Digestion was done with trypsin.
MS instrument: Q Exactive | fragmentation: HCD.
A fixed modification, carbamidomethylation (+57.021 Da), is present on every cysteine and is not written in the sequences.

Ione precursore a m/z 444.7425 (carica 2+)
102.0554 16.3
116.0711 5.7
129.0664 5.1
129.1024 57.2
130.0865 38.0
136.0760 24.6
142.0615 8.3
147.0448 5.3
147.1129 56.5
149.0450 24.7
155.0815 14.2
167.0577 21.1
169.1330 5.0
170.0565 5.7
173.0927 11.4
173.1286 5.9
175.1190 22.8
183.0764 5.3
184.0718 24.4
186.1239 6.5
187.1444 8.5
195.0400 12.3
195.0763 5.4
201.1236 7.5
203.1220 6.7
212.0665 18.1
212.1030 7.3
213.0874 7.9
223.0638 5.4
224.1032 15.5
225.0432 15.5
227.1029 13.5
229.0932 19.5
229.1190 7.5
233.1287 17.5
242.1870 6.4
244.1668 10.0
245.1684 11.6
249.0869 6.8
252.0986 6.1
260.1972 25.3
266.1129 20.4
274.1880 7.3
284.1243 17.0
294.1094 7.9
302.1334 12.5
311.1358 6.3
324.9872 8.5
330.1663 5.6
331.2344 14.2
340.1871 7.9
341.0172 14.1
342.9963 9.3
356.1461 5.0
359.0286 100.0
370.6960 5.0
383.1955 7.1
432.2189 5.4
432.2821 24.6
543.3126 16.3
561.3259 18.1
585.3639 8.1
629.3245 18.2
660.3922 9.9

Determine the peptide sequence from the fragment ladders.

The neutral mass of the precursor (m/z 444.7425, 2+) is 887.470 Da.

y-ion ladder, read starting at the C-terminus, from H2O plus a proton (19.018):
y1 147.1129: +128.0951 = K
y2 260.1972: +113.0843 = L/I
y3 331.2344: +71.0372 = A
y4 432.2821: +101.0477 = T
y5 561.3259: +129.0438 = E
y6 660.3922: +99.0663 = V
Step from the last y ion to MH+: 228.09 = a gap consistent with M + P, or N + N

Putting the steps together: [228.09]VETALK. This is not a full sequence. Read L as L or I.

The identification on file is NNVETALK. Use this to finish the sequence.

228.09 Da is NN, whose residues add up to 228.086.
Total: 887.471 Da calculated, 887.470 Da from the precursor.

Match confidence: 0.99
Ion assignments: 129.1024 (y1-H2O), 147.1129 (y1), 130.0865 (y1-NH3), 260.1972 (y2), 432.2821 (y4), 229.0932 (b2), 561.3259 (y5), 212.0665 (b2-NH3), 284.1243 (int ETA-H2O), 543.3126 (y5-H2O), 102.0554 (imm E), 331.2344 (y3), 302.1334 (int ETA), 660.3922 (y6), 242.1870 (y2-H2O), 311.1358 (b3-NH3), 330.1663 (int VET)